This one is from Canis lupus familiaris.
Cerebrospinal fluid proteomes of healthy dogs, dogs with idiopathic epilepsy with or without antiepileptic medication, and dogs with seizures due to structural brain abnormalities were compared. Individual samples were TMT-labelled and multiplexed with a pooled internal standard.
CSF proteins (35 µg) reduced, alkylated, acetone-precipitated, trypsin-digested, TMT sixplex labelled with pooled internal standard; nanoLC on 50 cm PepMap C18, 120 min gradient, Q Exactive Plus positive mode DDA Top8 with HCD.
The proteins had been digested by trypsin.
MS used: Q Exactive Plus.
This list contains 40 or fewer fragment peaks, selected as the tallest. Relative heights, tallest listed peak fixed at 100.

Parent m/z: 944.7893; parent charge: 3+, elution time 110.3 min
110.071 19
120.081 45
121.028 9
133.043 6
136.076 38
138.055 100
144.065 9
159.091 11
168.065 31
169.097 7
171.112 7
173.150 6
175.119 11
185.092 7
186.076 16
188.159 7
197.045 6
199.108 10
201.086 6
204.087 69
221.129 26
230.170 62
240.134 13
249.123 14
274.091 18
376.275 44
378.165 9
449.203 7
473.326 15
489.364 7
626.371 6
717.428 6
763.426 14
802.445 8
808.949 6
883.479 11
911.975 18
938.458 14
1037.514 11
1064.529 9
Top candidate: TFEAYFPTPAALC[Carbamidomethyl]EGIWDHSYK[TMT6plex] (0.90)
Formula: C130[13C]4H187N28[15N]O37S
Monoisotopic mass: 2831.3468 Da
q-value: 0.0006
Protein match: Folate receptor-like domain-containing protein (LOC476816, A0A8C0MV58)
Protein positions: 179-200
Organism: Canis lupus
Peaks accounted for: intact tag at 230.170, imm(F) at 120.081, y1 at 376.275, imm(Y) at 136.076, a2 at 221.129, imm(H) at 110.071, y14^2 at 938.458, y4 at 763.426, b2 at 249.123, internal PAA at 240.134, imm(W) at 159.091, y16^2 at 1037.514, y6 at 1064.529, b3 at 378.165, b4 at 449.203, imm(C(cam)) at 133.043, y3 at 626.371